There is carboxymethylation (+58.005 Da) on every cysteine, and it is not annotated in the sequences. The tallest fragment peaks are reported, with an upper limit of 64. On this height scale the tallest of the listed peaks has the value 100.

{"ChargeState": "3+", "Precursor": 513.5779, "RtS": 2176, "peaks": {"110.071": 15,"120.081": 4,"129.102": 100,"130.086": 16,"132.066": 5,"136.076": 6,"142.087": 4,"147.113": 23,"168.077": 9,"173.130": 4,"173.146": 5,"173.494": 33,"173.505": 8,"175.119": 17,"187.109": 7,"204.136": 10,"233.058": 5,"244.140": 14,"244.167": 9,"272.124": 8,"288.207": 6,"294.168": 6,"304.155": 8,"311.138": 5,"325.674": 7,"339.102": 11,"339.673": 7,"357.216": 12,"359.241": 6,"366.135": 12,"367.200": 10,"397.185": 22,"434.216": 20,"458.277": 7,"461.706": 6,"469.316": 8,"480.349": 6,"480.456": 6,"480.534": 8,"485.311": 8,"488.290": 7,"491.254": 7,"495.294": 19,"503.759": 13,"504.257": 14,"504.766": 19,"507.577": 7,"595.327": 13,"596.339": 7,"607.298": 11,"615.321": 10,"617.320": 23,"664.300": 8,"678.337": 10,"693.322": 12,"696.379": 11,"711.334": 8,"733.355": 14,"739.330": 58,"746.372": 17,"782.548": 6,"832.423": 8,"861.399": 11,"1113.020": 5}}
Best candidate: HRPSEADEEELAR
Est. probability: 0.99
PTMs: none
Molecular formula: C62H99N21O25
Theoretical neutral mass: 1537.7121 Da
Mass error: -0.1 ppm
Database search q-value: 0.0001
Taxon: Homo sapiens
Order not fixed by the main ion series: H1-R2, P3-E5, L11-A12
Interpreted peaks: imm. H at 110.07 | y1 at 175.12 | b3-H2O 2+ at 187.11 | b2 at 294.17 | b5 2+ at 304.16 | b6 2+ at 339.67 | y3 at 359.24 | b7 2+ at 397.19 | b8 2+ at 461.71 | y4 at 488.29 | precursor-H2O 3+ at 507.58 | b5 at 607.30 | y5 at 617.32 | b6 at 678.34 | y6 at 746.37 | y7 at 861.40

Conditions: Sample source (organism): Homo sapiens. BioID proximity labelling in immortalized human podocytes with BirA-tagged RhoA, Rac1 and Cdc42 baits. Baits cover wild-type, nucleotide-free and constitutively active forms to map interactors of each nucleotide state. Sample details: material: immortalized podocytes, streptavidin pulldown; treatment: BioID bait Cdc42; genotype: wild type. Proteolysis was carried out with trypsin. Data acquired on Orbitrap Fusion.